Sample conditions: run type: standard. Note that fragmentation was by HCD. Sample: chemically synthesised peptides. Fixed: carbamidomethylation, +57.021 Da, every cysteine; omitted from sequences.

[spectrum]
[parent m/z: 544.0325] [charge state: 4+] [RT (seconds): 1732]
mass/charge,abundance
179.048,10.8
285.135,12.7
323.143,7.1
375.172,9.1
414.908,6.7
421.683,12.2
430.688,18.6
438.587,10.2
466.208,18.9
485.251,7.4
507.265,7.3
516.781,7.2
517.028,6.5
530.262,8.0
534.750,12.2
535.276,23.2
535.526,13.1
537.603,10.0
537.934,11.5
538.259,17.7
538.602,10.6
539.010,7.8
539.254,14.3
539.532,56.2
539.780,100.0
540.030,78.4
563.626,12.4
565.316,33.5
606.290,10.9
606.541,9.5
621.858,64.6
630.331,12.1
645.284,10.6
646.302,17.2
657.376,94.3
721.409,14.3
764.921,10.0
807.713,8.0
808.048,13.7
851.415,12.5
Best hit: FHTVCSQALSRPVVNAHLH 90%
PTMs: only the fixed ones
Intensity explained: 72%
Backbone bonds with an ion: 8 of 18
Neutral mass: 2172.101 Da
Stretches of unproven order: T3-V4, S10-H19
Peak identities: 539.78 precursor-NH3^4; 657.38 y12^2; 540.03 precursor-NH3^4 isotope; 621.86 y11^2; 539.53 precursor-H2O^4; 565.32 y10^2; 466.21 b8^2; 430.69 b7^2; 721.41 y13^2; 285.14 b2; 563.63 y15^3; 421.68 b7-H2O^2; 630.33 y17^3; 645.28 b5; 438.59 y12^3; 764.92 y14^2; 485.25 b4; 507.27 y18^4; 323.14 b5^2; 414.91 y11^3